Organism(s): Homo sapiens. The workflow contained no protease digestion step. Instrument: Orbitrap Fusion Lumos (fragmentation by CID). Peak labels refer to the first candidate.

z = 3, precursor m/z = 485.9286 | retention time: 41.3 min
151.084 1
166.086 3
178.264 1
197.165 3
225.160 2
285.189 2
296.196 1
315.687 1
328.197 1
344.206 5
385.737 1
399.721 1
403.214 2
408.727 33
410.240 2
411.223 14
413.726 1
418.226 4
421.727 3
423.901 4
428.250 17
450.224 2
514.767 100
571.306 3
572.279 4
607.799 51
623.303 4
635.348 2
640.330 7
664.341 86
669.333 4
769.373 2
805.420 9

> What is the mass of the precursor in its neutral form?
1454.764 Da = 3 × (m/z − 1.00728).

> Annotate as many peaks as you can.
344.206 = y5²⁺; 408.727 = y6²⁺ +E; 514.767 = y8²⁺ +PD; 572.279 = y9²⁺ +D; 607.799 = y10²⁺ +A; 664.341 = y11²⁺ +L; 428.250 = b4; 640.330 = b6 +PD; 769.373 = b7 +E; 571.306 = y4-NH3; 399.721 = y6-H2O²⁺; 225.160 = b2-NH3; 296.196 = b3-NH3; 410.240 = b4-H2O; 411.223 = b4-NH3; 623.303 = b6-NH3

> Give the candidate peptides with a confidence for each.
KLADPDEVARRW [0.99]

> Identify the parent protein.
Protein C-ets-2 (ETS2, P15036), residues 392 to 403.